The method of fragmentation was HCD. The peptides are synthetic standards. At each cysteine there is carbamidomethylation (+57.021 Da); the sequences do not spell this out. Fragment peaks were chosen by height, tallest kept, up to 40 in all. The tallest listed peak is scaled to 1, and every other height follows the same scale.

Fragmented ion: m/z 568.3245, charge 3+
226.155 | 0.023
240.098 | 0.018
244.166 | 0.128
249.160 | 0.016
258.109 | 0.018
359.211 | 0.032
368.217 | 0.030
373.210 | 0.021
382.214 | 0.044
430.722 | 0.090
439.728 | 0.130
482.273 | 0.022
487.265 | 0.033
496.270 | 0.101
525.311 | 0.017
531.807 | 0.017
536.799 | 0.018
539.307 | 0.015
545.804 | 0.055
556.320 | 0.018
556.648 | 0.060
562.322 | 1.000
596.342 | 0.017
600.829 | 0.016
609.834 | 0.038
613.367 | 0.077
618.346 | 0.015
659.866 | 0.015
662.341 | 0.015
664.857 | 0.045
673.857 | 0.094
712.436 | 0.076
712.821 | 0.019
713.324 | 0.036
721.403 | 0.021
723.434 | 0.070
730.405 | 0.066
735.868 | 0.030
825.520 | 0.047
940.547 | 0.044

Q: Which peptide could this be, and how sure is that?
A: EQVRLHDLVQQLPK (firm, 99%)

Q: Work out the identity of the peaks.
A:
  226.155 y2-H2O
  240.098 b2-H2O
  244.166 y2
  258.109 b2
  373.210 b6-H2O^2
  382.214 b6^2
  430.722 b7-H2O^2
  439.728 b7^2
  487.265 b8-H2O^2
  496.270 b8^2
  525.311 y13^3
  536.799 b9-H2O^2
  539.307 y9^2
  545.804 b9^2
  562.322 precursor-H2O^3
  596.342 y5-NH3
  600.829 b10-H2O^2
  609.834 b10^2
  613.367 y5
  664.857 b11-H2O^2
  673.857 b11^2
  712.436 y6
  721.403 b12-H2O^2
  723.434 y12^2
  730.405 b12^2
  825.520 y7
  940.547 y8